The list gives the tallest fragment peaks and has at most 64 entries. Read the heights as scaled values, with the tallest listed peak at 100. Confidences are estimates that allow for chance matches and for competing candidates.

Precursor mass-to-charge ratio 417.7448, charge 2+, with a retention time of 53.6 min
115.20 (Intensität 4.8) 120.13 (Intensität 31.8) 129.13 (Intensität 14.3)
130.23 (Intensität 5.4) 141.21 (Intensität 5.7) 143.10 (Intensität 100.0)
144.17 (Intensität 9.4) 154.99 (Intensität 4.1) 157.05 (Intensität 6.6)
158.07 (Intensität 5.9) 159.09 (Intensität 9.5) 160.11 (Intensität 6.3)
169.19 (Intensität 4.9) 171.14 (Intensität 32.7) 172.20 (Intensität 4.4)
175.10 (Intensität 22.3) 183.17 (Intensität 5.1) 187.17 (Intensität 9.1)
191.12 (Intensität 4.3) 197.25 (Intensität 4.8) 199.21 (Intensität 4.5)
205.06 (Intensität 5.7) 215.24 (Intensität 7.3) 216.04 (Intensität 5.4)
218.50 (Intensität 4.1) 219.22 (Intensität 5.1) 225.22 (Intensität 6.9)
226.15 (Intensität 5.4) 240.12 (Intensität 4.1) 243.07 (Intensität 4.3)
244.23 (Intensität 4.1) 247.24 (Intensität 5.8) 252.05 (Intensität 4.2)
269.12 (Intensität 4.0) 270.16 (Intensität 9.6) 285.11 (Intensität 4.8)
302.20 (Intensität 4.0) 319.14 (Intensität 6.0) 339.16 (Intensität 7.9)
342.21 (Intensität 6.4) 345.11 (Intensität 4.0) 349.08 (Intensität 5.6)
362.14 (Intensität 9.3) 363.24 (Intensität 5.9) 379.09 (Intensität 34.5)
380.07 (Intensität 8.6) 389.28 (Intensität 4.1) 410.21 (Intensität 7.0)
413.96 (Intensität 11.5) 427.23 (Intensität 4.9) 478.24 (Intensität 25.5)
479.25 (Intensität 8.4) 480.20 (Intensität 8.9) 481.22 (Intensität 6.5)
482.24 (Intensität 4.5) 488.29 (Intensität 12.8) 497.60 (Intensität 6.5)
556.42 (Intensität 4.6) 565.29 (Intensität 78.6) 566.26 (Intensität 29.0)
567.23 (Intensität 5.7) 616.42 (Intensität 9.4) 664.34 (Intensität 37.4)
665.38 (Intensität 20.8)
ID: GIVSVFGR - 99%
Formula: C38H63N11O10
Error: -1.1 ppm
Backbone bonds with an ion: 5 of 7
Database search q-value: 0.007
From protein: Cell division ATP-binding protein FtsE (ftsE, A0A2N9AQ83)
Precursor neutral mass: 833.475 Da
Residues whose order the peaks leave open: G1-I2, F6-G7
Peak labels:
- 175.10: y1
- 379.09: y3
- 478.24: y4
- 565.29: y5
- 664.34: y6
- 171.14: b2
- 270.16: b3
- 157.05: y1-H2O
- 362.14: y3-NH3
- 339.16: b4-H2O
- 143.10: a2
- 120.13: Imm-F
- 380.07: y3 13C
- 479.25: y4 13C
- 566.26: y5 13C
- 665.38: y6 13C

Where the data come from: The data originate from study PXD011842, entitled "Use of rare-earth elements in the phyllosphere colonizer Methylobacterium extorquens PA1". organism=Methylorubrum extorquens PA1. Sample details: strain: PA1; material: bacterial cells. Digestion of the proteins employed trypsin. Instrument used: Orbitrap Fusion. Fragmentation used: HCD. MS2 resolution: low (0.5 m/z tolerance).